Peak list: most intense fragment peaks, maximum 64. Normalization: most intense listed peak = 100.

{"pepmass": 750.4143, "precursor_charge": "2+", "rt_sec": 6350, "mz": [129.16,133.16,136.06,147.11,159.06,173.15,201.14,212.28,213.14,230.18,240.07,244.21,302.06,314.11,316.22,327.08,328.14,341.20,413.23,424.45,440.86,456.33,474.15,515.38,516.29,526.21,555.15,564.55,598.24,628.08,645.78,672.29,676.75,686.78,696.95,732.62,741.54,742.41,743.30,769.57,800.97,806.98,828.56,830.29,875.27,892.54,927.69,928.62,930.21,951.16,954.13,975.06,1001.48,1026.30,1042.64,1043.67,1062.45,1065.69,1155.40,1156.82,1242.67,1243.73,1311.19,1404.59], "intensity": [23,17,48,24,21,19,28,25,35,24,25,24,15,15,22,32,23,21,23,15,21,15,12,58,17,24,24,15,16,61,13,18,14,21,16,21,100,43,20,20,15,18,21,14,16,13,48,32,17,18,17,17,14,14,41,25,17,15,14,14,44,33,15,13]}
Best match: QESIDWLLGLAVR - 99%
Monoisotopic mass: 1498.8144 Da; Precursor error: -0.2 ppm; Cleavages seen: 5 of 12; Residues whose order the peaks leave open: Q1-E2, S3-I4, W6-L7, G9-R13
Assigned peaks:
159.06 → immonium W
230.18 → a2
240.07 → b2-H2O
327.08 → b3-H2O or y3-H2O
515.38 → y5
516.29 → y5 iso1
555.15 → b5-H2O
628.08 → y6
927.69 → y8
928.62 → y8 iso1
1042.64 → y9
1043.67 → y9 iso1
1242.67 → y11
1243.73 → y11 iso1

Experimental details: The sample under study is from Xenopus laevis. Sample details: material: egg extract; extract: biotinylated H3.3 N-terminal tail peptide pull-down, streptavidin beads. Cleaved with trypsin. The measurements used Orbitrap Fusion as the mass spectrometer and HCD for fragmentation. Fragment m/z values are accurate only to about 0.5.